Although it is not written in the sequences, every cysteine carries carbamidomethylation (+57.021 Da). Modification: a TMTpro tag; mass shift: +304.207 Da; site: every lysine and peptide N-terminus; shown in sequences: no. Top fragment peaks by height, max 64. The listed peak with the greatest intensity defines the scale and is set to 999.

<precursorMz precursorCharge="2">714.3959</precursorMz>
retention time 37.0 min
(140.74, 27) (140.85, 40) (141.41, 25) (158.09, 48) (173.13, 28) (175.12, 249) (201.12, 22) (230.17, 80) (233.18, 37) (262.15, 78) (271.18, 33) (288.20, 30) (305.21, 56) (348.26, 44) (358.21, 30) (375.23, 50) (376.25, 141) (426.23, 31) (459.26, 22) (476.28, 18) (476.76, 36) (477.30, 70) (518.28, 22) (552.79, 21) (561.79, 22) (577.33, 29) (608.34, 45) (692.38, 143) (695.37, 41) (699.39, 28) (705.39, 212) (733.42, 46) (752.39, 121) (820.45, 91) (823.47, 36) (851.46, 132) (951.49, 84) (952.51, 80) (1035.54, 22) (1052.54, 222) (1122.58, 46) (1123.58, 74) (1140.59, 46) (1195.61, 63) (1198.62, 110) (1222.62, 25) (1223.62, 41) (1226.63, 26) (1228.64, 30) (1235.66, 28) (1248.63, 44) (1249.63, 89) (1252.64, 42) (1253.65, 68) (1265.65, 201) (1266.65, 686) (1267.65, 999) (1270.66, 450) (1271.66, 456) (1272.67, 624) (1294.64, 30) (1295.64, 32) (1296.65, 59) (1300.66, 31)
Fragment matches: y1 175.12; y2 288.20; y3 375.23; y4 476.28; y5 577.33; y7 733.42; y8 820.45; y9 951.49; y10 1052.54; b1 376.25; b2 477.30; b3 608.34; b4 695.37; b5 752.39; b6 851.46; b7 952.51; b9 1140.59; y1-NH3 158.09; y2-NH3 271.18; y3-NH3 358.21; y4-NH3 459.26; b8-H2O 1035.54; b9-H2O 1122.58; b10-H2O 1235.66; a1 348.26; a6 823.47; precursor-H2O 2+ 705.39; whole tag 305.21
Peptide candidates: {"ATMSGVTTSLR": "99%"}
PTMs: only the fixed ones; Elemental formula: C53[13C]7H107N15[15N]2O20S; Precursor mass error: -0.1 ppm; Matched intensity: 30%; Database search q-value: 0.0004; Peptide ends: one end was not made by the enzyme; Order taken from the database: none

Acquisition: Derived from Mus musculus. The sample: extract: streptavidin-enriched biotinylated proteins; fraction: fraction 9. Protease: trypsin. Precursor fragmentation: HCD.